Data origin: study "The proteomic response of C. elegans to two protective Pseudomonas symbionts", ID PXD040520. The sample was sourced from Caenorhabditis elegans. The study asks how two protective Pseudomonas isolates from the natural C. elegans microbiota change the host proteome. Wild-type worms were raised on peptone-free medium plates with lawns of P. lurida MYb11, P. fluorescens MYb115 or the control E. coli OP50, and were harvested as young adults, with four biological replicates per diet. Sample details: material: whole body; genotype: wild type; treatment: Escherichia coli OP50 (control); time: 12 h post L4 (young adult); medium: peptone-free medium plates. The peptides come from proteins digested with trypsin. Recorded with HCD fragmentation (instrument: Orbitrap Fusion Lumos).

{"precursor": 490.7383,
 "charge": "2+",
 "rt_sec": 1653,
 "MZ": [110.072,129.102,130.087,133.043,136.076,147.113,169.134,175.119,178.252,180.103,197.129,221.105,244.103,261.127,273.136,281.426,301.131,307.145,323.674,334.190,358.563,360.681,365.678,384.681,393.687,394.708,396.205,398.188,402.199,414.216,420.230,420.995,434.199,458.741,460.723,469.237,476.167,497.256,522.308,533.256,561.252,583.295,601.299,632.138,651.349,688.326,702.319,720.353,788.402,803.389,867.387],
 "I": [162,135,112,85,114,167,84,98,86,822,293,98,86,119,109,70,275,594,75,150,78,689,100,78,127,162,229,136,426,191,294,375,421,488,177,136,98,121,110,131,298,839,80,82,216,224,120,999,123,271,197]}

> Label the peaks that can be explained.
110.072 (imm H), 129.102 (y1-H2O), 130.087 (y1-NH3), 133.043 (imm C(cam)), 136.076 (imm Y), 147.113 (y1), 197.129 (b2-CH4SO), 261.127 (b2), 273.136 (int(HY-CO)), 301.131 (int(HY)), 307.145 (y2), 334.190 (b3-CH4SO), 360.681 (y5^2+), 398.188 (b3), 402.199 (y6-CH4SO^2+), 414.216 (int(HYI)), 420.230 (y3), 434.199 (y6^2+), 458.741 (precursor-CH4SO^2+), 497.256 (b4-CH4SO), 533.256 (a4), 561.252 (b4), 583.295 (y4), 720.353 (y5), 803.389 (y6-CH4SO), 867.387 (y6)

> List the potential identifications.
  IM[+15.9949]HYIC[+57.0215]K | 0.99

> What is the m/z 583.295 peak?
At m/z 583.295 the ion is y4, which denotes the last 4 residues (YICK), charge 1+.

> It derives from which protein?
Pyruvate kinase (pyk-1, B7WNA0), residues 759 to 765.